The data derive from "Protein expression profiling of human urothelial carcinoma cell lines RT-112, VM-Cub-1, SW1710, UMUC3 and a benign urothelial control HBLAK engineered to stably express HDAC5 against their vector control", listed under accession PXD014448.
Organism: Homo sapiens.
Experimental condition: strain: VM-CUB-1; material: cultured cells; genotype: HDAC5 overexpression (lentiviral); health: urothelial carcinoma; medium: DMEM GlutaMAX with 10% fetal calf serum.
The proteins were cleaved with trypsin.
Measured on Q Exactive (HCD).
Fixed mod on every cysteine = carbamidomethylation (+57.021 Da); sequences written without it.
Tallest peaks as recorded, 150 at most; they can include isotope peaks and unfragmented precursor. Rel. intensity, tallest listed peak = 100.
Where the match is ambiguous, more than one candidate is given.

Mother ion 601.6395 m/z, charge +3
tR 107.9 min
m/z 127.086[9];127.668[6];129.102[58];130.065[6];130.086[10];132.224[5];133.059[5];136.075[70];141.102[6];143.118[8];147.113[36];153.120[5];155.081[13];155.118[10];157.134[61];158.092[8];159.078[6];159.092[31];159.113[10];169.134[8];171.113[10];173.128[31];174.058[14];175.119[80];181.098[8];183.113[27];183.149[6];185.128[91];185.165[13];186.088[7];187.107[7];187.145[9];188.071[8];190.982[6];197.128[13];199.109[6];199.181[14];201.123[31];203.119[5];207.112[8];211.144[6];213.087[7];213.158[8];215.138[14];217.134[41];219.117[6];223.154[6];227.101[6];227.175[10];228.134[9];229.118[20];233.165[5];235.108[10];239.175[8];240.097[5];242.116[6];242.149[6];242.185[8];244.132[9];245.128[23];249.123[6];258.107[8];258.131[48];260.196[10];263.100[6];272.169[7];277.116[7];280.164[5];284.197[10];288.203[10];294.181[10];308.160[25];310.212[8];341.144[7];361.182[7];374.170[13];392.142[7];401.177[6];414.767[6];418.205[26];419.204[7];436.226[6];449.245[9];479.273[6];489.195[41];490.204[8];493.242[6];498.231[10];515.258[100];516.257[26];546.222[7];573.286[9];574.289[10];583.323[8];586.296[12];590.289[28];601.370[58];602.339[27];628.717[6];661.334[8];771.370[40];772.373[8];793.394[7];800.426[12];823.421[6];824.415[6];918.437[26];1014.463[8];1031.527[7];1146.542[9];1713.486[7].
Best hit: ALVPFEDLFGQAPGGER
How sure: firm
Mods: none
Calculated mass: 1801.8999 Da
Precursor mass error: -1.8 ppm
Explained intensity: 39%
Backbone bonds with an ion: 11 of 16
Explained peaks: {"157.13": "a2", "158.09": "y1-NH3", "175.12": "y1", "181.10": "y3 2+", "185.13": "b2", "249.12": "y5-H2O 2+", "258.13": "y5 2+", "284.20": "b3", "310.21": "int. LVP", "341.14": "int. PGGE", "361.18": "y3", "374.17": "int. PFE", "392.14": "int. FED", "401.18": "y4-NH3", "418.21": "y4", "419.20": "y4 isotope", "489.20": "int. PFED", "498.23": "y5-NH3", "515.26": "y5", "516.26": "y5 isotope", "586.30": "y6", "771.37": "y8", "772.37": "y8 isotope", "918.44": "y9", "1031.53": "y10", "1146.54": "y11"}